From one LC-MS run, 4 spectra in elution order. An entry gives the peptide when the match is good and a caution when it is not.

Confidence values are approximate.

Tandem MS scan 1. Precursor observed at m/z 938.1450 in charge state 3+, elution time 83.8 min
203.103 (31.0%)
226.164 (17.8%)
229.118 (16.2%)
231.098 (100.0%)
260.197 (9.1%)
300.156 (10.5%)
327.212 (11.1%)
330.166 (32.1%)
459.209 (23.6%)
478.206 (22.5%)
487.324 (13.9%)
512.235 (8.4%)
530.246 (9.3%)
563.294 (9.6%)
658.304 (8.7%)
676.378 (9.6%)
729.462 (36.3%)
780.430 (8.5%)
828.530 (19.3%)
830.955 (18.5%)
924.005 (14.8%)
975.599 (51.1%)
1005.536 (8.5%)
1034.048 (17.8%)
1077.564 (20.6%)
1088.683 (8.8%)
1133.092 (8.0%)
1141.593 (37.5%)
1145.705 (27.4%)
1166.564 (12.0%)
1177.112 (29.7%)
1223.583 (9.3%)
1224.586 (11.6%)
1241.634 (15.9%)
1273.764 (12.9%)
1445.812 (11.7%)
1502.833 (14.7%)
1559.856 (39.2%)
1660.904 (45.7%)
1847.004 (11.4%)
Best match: TEVEAGASGYSVTGGGDQGIFVKQVLKD
P(correct): 0.60
Neutral mass: 2811.413 Da
Fragment ions:
a2: 203.103
b2: 231.098
int VEA: 300.156
b3: 330.166
b4: 459.209
b5-H2O: 512.235
b5: 530.246
b7: 658.304

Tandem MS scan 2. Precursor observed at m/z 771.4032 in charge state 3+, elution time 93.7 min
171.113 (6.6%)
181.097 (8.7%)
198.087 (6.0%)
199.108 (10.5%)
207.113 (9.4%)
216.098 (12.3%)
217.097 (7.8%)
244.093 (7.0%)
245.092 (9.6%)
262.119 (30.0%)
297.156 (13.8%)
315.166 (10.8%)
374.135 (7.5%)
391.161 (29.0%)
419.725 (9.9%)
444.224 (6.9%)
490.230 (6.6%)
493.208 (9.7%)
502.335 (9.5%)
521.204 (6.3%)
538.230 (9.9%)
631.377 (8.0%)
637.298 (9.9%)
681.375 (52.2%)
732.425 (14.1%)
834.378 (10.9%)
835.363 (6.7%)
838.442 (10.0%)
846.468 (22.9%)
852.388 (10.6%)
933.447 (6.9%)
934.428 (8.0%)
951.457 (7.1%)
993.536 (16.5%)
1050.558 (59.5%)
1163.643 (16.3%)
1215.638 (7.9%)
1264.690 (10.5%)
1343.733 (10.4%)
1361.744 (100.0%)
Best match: FNEFVNTVPTIGFN[+0.9840]TEKIKL
P(correct): 0.90
PTMs: deamidation on N14 | Chemical formula: C108H166N24O32 | Theoretical neutral mass: 2311.2100 Da | Protein: ADP-ribosylation factor-like protein 4C (ARL4C, P56559) | Neutral mass: 2311.188 Da | Stretches of unproven order: F1-N2, N6-T7, P9-L20
Fragment ions:
int IG: 171.113
int PT-H2O: 181.097
int NT-H2O: 198.087
int PT: 199.108
int NT: 216.098
int NE: 244.093
b2-NH3: 245.092
b2: 262.119
int VNT-H2O: 297.156
int VNT: 315.166
b3-NH3: 374.135
b3: 391.161
int NEFV: 490.230
b4-NH3: 521.204
b4: 538.230
b5: 637.298
b7-H2O: 834.378
b7-NH3: 835.363
b7: 852.388
b8-H2O: 933.447
b8-NH3: 934.428
b8: 951.457

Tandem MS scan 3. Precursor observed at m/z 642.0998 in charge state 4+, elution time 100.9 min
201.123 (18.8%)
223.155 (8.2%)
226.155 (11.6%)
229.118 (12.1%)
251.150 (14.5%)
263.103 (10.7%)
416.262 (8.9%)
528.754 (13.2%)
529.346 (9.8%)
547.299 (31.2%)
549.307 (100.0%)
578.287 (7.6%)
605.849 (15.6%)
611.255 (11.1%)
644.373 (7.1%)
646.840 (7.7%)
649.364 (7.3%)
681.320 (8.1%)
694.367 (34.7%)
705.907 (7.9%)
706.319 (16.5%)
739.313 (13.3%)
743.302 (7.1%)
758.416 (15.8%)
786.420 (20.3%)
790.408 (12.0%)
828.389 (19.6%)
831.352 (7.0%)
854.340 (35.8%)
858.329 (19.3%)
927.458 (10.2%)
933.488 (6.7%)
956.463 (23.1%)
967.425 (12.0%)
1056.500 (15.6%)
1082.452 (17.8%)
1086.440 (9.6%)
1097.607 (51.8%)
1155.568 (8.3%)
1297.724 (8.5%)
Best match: PKPGDGEFVEVISLPKN[+0.9840]DLLQRL
P(correct): 0.85
Other possibilities: PKPGDGEFVEVISLPKNDLLQRL as its M+1 isotope (0.05)
PTMs: deamidation on N17 | Chemical formula: C116H189N29O36 | Theoretical neutral mass: 2564.3850 Da | Protein: ADP-sugar pyrophosphatase (NUDT5, Q9UKK9) | Neutral mass: 2564.370 Da | Stretches of unproven order: P1-K2, P3-E7, I12-L19, Q21-L23
Fragment ions for the leading candidate:
b2: 226.155
y3: 416.262
b10^2: 528.754
y4: 529.346
b11^2: 578.287
b7: 681.320
b8: 828.389
b9: 927.458
b10: 1056.500
b11: 1155.568

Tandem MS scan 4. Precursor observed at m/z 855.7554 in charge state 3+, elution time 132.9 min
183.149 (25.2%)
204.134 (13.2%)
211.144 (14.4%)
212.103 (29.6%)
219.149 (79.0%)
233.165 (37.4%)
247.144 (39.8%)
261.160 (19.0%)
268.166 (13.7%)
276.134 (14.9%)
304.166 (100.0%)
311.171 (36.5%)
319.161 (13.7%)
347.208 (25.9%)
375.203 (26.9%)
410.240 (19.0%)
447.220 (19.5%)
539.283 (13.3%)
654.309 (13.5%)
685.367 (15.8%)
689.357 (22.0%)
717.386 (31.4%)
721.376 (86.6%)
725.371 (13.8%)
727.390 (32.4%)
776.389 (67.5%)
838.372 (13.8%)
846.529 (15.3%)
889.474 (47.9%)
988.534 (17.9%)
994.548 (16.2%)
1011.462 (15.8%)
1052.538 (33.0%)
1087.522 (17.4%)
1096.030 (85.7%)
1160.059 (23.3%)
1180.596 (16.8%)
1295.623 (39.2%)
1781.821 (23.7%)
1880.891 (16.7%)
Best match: VFGAPNVVEDEIDQYLSKQ[+0.9840]DGKI
P(correct): 0.75
Other possibilities: VFGAPNVVEDEIDQ[+0.9840]YLSKQDGKI (0.15)
Protein: Nuclear protein localization protein 4 homolog (NPLOC4, Q8TAT6) | Neutral mass: 2564.244 Da
Fragment ions for the leading candidate:
a2: 219.149
b2: 247.144
b3: 304.166
b4: 375.203
b7: 685.367
y8: 889.474
b10-NH3: 1011.462
y9: 1052.538
y19-NH3^2: 1087.522
y19^2: 1096.030
y21^2: 1160.059
y10: 1180.596
y11: 1295.623
y15: 1781.821
y16: 1880.891

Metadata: The sample was sourced from Homo sapiens. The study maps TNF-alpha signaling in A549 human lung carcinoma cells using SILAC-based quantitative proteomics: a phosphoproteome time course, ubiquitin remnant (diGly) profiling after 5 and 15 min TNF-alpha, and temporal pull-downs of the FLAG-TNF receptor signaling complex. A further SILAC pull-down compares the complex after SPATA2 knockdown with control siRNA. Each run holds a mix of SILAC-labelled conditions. Recorded for this sample: strain: A549; material: cells; treatment: TNF-alpha; extract: diGly ubiquitin remnant enrichment, SCX fractionation; method: SILAC labelling; fraction: 2. The data were collected using HCD fragmentation.